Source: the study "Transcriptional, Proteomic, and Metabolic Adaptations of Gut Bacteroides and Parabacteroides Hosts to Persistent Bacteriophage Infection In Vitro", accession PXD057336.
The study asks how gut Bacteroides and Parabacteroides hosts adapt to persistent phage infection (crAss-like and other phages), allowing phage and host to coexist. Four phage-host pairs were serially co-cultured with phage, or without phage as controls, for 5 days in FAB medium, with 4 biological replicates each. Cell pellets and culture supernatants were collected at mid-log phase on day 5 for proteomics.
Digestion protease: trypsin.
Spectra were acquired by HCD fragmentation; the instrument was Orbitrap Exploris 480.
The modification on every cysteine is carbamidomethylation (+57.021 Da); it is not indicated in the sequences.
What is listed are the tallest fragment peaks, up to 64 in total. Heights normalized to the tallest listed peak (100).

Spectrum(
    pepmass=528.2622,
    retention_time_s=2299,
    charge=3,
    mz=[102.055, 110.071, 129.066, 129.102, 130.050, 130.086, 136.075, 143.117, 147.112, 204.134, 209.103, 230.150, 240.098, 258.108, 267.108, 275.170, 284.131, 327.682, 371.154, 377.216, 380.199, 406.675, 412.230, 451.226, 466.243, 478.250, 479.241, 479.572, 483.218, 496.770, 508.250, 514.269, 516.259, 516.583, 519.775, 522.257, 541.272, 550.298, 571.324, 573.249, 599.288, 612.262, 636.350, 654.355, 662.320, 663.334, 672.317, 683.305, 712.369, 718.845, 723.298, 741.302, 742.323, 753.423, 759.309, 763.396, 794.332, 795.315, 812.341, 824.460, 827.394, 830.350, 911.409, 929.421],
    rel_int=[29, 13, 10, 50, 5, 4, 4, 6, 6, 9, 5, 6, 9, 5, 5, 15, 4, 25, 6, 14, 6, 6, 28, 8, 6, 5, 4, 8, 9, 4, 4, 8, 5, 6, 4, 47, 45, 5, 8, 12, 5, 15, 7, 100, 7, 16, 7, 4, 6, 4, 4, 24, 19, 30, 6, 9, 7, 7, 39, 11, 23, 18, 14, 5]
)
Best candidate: EQKDEEAVLEHAGK - 0.99
Formula: C66H107N19O26; Monoisotopic mass: 1581.7635 Da; Intensity explained: 75%; Bonds covered: 10 of 13; Order not shown by the fragments: E1-Q2, D4-E6
Assignments: 654.355: y6, 129.102: y1-H2O, 522.257: parent-H2O+++, 541.272: y5, 812.341: b7-H2O, 753.423: y7, 102.055: a1, 412.230: y4, 327.682: y6++, 741.302: b6-H2O, 830.350: b7, 663.334: y12++, 612.262: b5-H2O, 275.170: y3, 377.216: y7++, 911.409: b8-H2O, 110.071: H immonium, 824.460: y8, 129.066: int AG, 240.098: b2-H2O, 204.134: y2, 483.218: b4-H2O, 451.226: int LEHA, 636.350: y6-H2O, 406.675: b7-H2O++, 147.112: y1, 371.154: b6-H2O++, 759.309: b6, 267.108: int EH, 209.103: int HA, 929.421: b8, 599.288: y11++, 258.108: b2, 130.086: y1-NH3